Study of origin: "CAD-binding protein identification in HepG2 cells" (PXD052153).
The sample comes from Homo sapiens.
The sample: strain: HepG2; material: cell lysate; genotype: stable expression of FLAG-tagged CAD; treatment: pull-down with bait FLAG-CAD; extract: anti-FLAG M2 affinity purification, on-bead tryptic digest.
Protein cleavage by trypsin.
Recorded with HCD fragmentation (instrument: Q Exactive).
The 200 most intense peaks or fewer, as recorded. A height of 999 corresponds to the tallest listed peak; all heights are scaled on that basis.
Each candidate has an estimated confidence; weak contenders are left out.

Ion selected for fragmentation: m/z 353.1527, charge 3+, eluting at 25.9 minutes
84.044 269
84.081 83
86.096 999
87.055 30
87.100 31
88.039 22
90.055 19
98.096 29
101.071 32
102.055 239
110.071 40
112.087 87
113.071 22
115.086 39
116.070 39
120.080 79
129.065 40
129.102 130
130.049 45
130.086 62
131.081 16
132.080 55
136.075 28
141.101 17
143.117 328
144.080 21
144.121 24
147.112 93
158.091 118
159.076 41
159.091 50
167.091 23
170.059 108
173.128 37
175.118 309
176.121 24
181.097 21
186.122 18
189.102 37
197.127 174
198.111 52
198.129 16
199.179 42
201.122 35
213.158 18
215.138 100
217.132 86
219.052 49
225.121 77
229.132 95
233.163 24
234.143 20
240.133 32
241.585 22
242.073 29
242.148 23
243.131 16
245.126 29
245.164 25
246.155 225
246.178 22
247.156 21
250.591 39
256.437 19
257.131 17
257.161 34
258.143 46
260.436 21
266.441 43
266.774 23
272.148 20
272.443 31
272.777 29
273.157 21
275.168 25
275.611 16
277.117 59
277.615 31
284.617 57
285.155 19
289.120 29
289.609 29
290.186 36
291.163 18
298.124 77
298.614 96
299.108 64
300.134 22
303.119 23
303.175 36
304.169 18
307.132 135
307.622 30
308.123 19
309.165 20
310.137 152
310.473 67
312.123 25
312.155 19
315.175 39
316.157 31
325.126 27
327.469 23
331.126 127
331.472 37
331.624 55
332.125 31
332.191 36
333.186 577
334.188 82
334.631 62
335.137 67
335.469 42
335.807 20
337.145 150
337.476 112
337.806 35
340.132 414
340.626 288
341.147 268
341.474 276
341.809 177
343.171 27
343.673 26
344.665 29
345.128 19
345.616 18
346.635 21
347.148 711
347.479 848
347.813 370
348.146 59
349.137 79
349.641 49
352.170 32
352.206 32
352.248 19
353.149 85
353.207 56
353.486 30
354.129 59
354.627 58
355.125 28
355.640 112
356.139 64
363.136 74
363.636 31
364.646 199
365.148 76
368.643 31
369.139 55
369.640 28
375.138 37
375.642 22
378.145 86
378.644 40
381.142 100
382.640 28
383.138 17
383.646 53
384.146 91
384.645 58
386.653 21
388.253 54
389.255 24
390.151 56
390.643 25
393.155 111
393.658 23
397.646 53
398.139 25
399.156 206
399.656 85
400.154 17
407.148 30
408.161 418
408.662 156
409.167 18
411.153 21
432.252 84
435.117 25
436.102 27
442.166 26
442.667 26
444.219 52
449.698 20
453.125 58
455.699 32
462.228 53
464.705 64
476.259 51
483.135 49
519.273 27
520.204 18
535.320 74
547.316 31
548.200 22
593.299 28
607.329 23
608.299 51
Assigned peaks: 175.118 -> y1, 246.155 -> y2, 333.186 -> y3, 462.228 -> y4, 364.646 -> y6 2+, 408.161 -> y7 2+, 272.443 -> y7 3+, 464.705 -> y8 2+, 310.137 -> y8 3+, 243.131 -> b2, 483.135 -> b4, 158.091 -> y1-NH3, 315.175 -> y3-H2O, 316.157 -> y3-NH3, 444.219 -> y4-H2O, 355.640 -> y6-H2O 2+, 399.156 -> y7-H2O 2+, 455.699 -> y8-H2O 2+, 225.121 -> b2-H2O, 312.155 -> b3-H2O, 102.055 -> a1, 215.138 -> a2, 347.148 -> precursor-H2O 3+, 347.479 -> precursor-NH3 3+, 353.149 -> precursor 3+, 131.081 -> SA-CO internal, 159.076 -> SA internal, 173.128 -> LS-CO internal, 201.122 -> LS internal, 84.044 -> imm. E-H2O, 86.096 -> imm. L/I, 112.087 -> imm. R-NH3, 87.100 -> imm. L/I isotope, 176.121 -> y1 isotope, 247.156 -> y2 isotope, 272.777 -> y7 3+ isotope, 310.473 -> y8 3+ isotope, 334.188 -> y3 isotope, 347.813 -> precursor-NH3 3+ isotope, 348.146 -> precursor-NH3 3+ 2nd isotope, 353.486 -> precursor 3+ isotope, 356.139 -> y6-H2O 2+ isotope, 365.148 -> y6 2+ isotope, 399.656 -> y7-H2O 2+ isotope, 408.662 -> y7 2+ isotope, 409.167 -> y7 2+ 2nd isotope
Call: ELSDLESAR, carrying a calcium ion in place of two protons (+37.947 Da) at an undetermined site
Probability correct: 0.90
Protein match: Multifunctional protein CAD (CAD, P27708)
Organism: Homo sapiens
Precursor neutral mass: 1056.436 Da